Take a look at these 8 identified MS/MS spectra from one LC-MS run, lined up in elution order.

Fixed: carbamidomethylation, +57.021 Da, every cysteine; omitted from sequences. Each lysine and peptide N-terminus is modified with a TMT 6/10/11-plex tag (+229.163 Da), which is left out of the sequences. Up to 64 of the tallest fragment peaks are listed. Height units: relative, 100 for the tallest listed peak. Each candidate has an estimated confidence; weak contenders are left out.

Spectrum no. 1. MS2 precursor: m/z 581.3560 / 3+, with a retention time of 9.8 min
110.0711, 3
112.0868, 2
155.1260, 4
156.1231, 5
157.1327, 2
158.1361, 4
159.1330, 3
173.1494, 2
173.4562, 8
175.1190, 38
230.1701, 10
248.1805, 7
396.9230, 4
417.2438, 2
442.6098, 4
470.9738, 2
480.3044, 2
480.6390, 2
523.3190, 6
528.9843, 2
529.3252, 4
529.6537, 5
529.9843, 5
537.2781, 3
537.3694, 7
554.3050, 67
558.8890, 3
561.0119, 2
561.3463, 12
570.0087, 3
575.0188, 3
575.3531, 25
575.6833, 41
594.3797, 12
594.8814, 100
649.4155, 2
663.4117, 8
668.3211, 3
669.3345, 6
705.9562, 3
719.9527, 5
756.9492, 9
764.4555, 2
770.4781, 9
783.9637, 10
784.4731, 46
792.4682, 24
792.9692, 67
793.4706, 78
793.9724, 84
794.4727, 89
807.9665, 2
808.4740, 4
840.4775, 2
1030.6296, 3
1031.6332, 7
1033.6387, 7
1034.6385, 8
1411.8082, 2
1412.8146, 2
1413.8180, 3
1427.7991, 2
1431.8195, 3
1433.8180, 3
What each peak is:
110.0711,imm H
112.0868,imm R-NH3
175.1190,y1
230.1701,whole tag
417.2438,y3
537.2781,y4-NH3
537.3694,b3++
554.3050,y4
575.3531,p-H2O+++
575.6833,p-NH3+++
594.8814,b4++
663.4117,b5++
669.3345,y5
719.9527,b6++
784.4731,b7++
Peptide: KKEDHLER
How sure: secure
Next best: -

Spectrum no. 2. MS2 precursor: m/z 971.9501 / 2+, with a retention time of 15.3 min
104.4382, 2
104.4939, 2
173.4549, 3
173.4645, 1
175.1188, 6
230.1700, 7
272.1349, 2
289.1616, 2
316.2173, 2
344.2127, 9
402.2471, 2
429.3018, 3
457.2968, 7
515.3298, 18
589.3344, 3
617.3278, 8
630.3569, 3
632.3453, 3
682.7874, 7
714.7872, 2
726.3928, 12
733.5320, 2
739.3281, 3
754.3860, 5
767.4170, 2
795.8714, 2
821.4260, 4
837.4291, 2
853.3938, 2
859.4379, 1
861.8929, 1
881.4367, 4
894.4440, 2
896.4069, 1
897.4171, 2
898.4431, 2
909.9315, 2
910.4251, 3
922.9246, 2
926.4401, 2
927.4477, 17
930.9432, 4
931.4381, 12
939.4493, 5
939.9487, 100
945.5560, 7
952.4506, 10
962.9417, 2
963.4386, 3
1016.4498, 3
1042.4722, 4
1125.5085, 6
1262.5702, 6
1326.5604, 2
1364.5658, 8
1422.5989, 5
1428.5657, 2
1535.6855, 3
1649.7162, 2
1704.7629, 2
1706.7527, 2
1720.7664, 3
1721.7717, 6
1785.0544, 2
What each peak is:
175.1188,y1
230.1700,whole tag
272.1349,y2-NH3
289.1616,y2
316.2173,a1
344.2127,b1
402.2471,y3
429.3018,a2
457.2968,b2
515.3298,y4
589.3344,a3
617.3278,b3
630.3569,y5
714.7872,b9++
726.3928,a4
754.3860,b4
767.4170,y6
837.4291,b5-CH4SO
910.4251,y7-NH3
927.4477,y7
939.9487,p-CH4SO++
952.4506,b6-CH4SO
962.9417,p-H2O++
963.4386,p-NH3++
1016.4498,b6
1042.4722,y8
1125.5085,y9-CH4SO
1262.5702,y10-CH4SO
1326.5604,y10
1364.5658,b9-CH4SO
1422.5989,y11-CH4SO
1428.5657,b9
1535.6855,y12-CH4SO
Peptide: NLCHM[+15.9949]DCHDLLNR
How sure: secure
Next best: -

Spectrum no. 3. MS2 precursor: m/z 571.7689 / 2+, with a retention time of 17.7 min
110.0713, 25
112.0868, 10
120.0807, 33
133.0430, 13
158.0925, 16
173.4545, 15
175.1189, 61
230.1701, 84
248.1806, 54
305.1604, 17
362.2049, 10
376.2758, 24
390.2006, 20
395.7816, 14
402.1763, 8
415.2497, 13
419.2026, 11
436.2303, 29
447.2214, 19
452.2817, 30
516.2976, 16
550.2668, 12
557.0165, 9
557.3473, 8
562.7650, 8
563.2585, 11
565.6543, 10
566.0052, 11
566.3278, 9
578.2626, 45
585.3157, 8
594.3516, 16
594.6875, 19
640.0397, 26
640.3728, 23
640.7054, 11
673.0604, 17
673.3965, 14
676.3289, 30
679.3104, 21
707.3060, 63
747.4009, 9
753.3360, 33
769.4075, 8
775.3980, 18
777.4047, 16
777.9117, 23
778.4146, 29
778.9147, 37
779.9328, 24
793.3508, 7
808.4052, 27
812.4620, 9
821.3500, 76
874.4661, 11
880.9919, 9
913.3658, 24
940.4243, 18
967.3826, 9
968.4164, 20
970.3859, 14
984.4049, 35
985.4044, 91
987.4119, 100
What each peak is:
112.0868,imm R-NH3
120.0807,imm F
133.0430,imm C(cam)
158.0925,y1-NH3
175.1189,y1
230.1701,whole tag
305.1604,y2-NH3
362.2049,a1
390.2006,b1
419.2026,y3-NH3
436.2303,y3
447.2214,b2
550.2668,a3
562.7650,p-H2O++
563.2585,p-NH3++
578.2626,b3
679.3104,a4
707.3060,b4
753.3360,y6
793.3508,a5
821.3500,b5
940.4243,a6
968.4164,b6
Peptide: CGMENFR
How sure: secure
Next best: -

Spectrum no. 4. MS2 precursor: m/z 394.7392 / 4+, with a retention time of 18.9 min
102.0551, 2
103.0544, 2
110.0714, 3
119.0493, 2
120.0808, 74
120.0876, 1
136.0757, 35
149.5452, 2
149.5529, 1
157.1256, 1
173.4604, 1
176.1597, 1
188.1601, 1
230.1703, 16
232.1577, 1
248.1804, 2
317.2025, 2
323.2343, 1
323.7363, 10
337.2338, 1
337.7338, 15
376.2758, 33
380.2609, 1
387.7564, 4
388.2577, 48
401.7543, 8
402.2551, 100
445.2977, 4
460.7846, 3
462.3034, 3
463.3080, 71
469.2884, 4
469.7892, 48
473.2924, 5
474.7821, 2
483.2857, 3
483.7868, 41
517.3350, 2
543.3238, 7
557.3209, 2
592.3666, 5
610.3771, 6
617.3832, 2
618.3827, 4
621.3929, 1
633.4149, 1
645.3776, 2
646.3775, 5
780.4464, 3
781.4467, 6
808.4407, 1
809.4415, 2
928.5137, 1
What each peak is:
102.0551,imm E
120.0808,imm F
136.0757,imm Y
230.1703,whole tag
232.1577,y2++
317.2025,b1
337.7338,b2++
376.2758,y1
402.2551,b3++
445.2977,y2-H2O
463.3080,y2
474.7821,b4-H2O++
483.7868,b4++
557.3209,b5++
592.3666,y3-H2O
610.3771,y3
Peptide: SKEYFSK
How sure: secure
Next best: -

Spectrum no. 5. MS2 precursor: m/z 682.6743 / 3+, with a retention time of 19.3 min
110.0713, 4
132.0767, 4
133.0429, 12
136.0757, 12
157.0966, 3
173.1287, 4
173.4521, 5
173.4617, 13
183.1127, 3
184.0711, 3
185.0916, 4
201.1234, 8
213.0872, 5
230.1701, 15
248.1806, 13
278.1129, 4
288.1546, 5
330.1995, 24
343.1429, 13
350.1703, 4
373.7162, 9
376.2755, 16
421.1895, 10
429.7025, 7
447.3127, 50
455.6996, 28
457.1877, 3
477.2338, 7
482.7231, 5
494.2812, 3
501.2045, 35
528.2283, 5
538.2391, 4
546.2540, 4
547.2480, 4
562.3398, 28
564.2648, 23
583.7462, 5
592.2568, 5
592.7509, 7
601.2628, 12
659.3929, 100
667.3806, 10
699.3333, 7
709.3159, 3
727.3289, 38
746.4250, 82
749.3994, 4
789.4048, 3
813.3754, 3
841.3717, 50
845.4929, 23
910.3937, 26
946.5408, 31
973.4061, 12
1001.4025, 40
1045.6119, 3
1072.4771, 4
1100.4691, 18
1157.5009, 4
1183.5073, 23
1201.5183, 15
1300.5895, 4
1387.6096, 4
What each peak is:
133.0429,imm C(cam)
136.0757,imm Y
157.0966,internal SP-CO
173.1287,internal VT-CO
183.1127,internal VT-H2O
185.0916,internal SP
201.1234,internal VT
213.0872,internal PD
230.1701,whole tag
278.1129,internal YN
288.1546,internal TVS
330.1995,y4++
373.7162,y5++
376.2755,y1
447.3127,y2
477.2338,b2
546.2540,b3-H2O
562.3398,y3
564.2648,b3
659.3929,y4
699.3333,a4
709.3159,b4-H2O
727.3289,b4
746.4250,y5
813.3754,a5
841.3717,b5
845.4929,y6
946.5408,y7
973.4061,a6
1001.4025,b6
1045.6119,y8
1072.4771,a7
1100.4691,b7
1183.5073,b8-H2O
1201.5183,b8
1300.5895,b9
1387.6096,b10
Peptide: SCSYNCVTVSPDAK
How sure: secure
Next best: -

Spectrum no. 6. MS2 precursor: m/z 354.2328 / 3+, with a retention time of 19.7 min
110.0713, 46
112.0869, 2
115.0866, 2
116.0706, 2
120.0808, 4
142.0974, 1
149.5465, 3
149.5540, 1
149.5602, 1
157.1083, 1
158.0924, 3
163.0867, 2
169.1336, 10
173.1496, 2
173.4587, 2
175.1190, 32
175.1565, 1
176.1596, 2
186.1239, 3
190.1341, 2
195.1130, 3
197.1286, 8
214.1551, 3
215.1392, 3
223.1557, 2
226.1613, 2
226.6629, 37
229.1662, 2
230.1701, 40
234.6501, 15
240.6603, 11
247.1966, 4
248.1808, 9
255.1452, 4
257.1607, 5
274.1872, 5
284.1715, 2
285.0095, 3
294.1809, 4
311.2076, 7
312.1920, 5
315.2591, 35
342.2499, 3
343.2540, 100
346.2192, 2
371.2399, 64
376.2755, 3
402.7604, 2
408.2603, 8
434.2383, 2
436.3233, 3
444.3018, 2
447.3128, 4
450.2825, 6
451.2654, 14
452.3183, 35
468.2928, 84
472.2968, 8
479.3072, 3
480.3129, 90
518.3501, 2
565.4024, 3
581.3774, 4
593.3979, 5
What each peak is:
110.0713,imm H
112.0869,imm R-NH3
157.1083,y1-H2O
158.0924,y1-NH3
169.1336,internal PV-CO
175.1190,y1
186.1239,y3++
195.1130,internal PP
197.1286,internal PV
230.1701,whole tag
234.6501,y4++
240.6603,b2++
257.1607,y2-NH3
274.1872,y2
294.1809,internal PPV
315.2591,a1
343.2540,b1
371.2399,y3
450.2825,y4-H2O
451.2654,y4-NH3
452.3183,a2
468.2928,y4
480.3129,b2
565.4024,a3
581.3774,y5
593.3979,b3
Peptide: LHLPPVR
How sure: probable
Next best: -

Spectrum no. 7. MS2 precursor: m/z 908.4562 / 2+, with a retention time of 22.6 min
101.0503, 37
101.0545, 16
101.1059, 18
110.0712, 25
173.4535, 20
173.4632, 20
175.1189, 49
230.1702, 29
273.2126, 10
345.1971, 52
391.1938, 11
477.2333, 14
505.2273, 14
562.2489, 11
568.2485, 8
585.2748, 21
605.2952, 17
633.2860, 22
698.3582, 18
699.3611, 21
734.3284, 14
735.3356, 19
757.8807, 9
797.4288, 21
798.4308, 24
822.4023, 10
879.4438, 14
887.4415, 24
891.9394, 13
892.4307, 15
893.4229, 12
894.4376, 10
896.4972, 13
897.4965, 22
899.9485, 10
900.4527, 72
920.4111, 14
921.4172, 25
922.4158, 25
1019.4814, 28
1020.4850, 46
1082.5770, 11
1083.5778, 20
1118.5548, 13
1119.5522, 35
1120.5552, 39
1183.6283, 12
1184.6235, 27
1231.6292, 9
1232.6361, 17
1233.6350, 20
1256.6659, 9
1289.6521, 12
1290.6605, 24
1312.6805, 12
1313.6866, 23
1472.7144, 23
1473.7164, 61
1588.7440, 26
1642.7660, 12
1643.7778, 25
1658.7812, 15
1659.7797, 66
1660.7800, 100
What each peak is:
110.0712,imm H
175.1189,y1
230.1702,whole tag
345.1971,b1
391.1938,y3
477.2333,a2
505.2273,b2
562.2489,b3
568.2485,y5-NH3
585.2748,y5
605.2952,a4
633.2860,b4
698.3582,y6
734.3284,b5
797.4288,y7
896.4972,y8
899.9485,p-NH3++
920.4111,b6
1019.4814,b7
1082.5770,y9
1118.5548,b8
1183.6283,y10
1231.6292,b9
Peptide: DCGATWVVLGHSER
How sure: secure
Next best: -

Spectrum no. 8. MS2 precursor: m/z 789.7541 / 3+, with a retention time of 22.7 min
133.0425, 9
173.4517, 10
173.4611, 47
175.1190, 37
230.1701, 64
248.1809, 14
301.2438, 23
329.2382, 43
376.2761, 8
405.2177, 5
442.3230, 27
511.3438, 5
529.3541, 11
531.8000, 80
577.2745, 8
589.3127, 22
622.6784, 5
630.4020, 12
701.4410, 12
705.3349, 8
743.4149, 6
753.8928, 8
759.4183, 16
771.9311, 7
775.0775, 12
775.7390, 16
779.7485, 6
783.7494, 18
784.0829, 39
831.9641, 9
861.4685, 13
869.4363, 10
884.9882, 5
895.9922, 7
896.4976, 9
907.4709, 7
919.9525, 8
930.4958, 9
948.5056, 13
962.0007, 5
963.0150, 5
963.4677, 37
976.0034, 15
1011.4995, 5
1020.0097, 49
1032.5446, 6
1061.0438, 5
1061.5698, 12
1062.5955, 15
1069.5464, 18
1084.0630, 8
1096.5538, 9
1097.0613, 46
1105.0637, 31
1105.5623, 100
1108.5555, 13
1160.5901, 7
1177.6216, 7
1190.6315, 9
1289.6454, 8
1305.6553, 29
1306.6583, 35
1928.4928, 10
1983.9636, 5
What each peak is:
133.0425,imm C(cam)
175.1190,y1
230.1701,whole tag
301.2438,a1
329.2382,b1
442.3230,b2
511.3438,b3-H2O
529.3541,b3
531.8000,y6++
577.2745,y4
589.3127,y7++
630.4020,b4
701.4410,b5
705.3349,y5
753.8928,y10++
783.7494,p-H2O+++
784.0829,p-NH3+++
831.9641,b11++
861.4685,b6
869.4363,y12++
895.9922,b12++
896.4976,b12++ M+1
919.9525,y13++
930.4958,b7-H2O
948.5056,b7
963.4677,y14++
976.0034,b13++
1011.4995,y15-NH3++
1020.0097,y15++
1032.5446,b14++
1062.5955,y6
1097.0613,b15++
1160.5901,y7-NH3
1177.6216,y7
1190.6315,b9
1289.6454,y8-NH3
1305.6553,b10
1306.6583,y8
Peptide: VISTACSLEDKQCLER
How sure: secure
Next best: -

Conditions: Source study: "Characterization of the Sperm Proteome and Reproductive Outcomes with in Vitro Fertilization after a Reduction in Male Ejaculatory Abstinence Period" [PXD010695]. The sample was obtained from Homo sapiens. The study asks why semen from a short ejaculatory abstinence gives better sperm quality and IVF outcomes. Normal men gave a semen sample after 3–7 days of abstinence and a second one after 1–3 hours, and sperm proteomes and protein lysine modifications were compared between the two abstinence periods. Recorded for this sample: material: sperm from semen; clinical group: normal. The protease used was trypsin. Instrument: Orbitrap Fusion, HCD.